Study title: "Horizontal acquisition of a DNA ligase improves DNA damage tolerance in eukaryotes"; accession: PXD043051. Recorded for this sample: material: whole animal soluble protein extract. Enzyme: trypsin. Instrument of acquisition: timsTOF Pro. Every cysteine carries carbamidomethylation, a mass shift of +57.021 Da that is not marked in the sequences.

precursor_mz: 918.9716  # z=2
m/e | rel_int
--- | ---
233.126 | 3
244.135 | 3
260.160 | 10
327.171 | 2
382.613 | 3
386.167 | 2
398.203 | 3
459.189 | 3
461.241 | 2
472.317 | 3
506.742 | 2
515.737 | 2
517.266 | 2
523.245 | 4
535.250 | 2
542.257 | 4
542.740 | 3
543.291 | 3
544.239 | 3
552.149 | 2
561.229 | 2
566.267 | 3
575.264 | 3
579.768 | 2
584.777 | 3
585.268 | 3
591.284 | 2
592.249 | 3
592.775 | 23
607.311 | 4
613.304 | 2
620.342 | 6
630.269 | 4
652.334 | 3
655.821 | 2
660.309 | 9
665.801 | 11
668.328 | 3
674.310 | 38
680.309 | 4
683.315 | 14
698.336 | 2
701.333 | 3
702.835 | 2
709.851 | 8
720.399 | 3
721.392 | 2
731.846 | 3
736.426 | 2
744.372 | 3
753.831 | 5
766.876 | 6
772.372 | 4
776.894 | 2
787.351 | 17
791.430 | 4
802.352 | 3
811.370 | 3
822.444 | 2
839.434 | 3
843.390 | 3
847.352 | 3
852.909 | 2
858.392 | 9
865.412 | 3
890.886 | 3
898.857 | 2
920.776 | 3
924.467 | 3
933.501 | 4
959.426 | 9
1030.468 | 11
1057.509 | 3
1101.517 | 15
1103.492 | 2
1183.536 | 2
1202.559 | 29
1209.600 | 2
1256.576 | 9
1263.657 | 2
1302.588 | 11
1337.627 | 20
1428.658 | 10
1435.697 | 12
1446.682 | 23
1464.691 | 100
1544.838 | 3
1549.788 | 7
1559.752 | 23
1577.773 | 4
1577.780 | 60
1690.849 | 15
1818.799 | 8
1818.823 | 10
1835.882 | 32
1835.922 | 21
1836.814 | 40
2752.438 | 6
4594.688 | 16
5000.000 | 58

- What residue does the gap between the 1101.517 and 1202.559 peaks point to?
  It works out to 101.042, which fits threonine (T) (residue mass 101.048).

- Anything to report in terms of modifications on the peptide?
  No, none.

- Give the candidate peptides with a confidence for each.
  KNNNCGVATAATYVIIQ
Certainty: 99%

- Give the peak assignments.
  m/z 1464.691: b14
m/z 674.310: b13-H2O 2+
m/z 1202.559: b12
m/z 1446.682: b14-H2O
m/z 592.775: b12-H2O 2+
m/z 1559.752: b15-H2O
m/z 787.351: b7
m/z 1690.849: b16
m/z 1101.517: b11
m/z 683.315: b13 2+
m/z 1030.468: b10
m/z 260.160: y2
m/z 858.392: b8
m/z 959.426: b9
m/z 1549.788: a15
m/z 542.257: b11-H2O 2+
m/z 1577.773: b15
m/z 472.317: y4
m/z 542.740: b11-NH3 2+
m/z 736.426: y6
m/z 515.737: b10 2+
m/z 506.742: b10-H2O 2+

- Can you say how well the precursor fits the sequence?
  Theory gives m/z 918.9673; the error is then +4.7 ppm.